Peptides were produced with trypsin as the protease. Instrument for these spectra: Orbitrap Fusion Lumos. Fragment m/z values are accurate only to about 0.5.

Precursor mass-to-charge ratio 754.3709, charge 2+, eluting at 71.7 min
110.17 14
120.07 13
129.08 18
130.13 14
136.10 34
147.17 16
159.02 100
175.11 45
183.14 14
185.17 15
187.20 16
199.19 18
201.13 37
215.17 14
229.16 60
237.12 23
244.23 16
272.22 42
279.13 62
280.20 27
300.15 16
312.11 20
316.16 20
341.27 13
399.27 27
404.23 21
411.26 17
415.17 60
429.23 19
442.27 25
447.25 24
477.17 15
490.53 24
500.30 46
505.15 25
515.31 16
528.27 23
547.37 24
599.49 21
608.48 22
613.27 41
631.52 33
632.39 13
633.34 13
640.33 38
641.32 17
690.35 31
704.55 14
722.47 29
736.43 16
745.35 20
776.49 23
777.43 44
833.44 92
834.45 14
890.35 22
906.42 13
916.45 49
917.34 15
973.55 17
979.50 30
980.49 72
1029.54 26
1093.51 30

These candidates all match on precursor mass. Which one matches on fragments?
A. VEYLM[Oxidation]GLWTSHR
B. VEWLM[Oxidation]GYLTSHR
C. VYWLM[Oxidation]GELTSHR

VEWLM[Oxidation]GYLTSHR, choice B.

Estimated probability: 99%
Annotation: 110.17 imm H; 136.10 imm Y; 159.02 imm W; 175.11 y1; 201.13 a2; 229.16 b2; 312.11 y2; 399.27 y3; 415.17 b3; 500.30 y4; 528.27 b4; 547.37 y9 2+; 613.27 y5; 640.33 y10 2+; 745.35 parent-H2O 2+; 776.49 y6; 833.44 y7; 834.45 y7 isotope; 980.49 y8; 1093.51 y9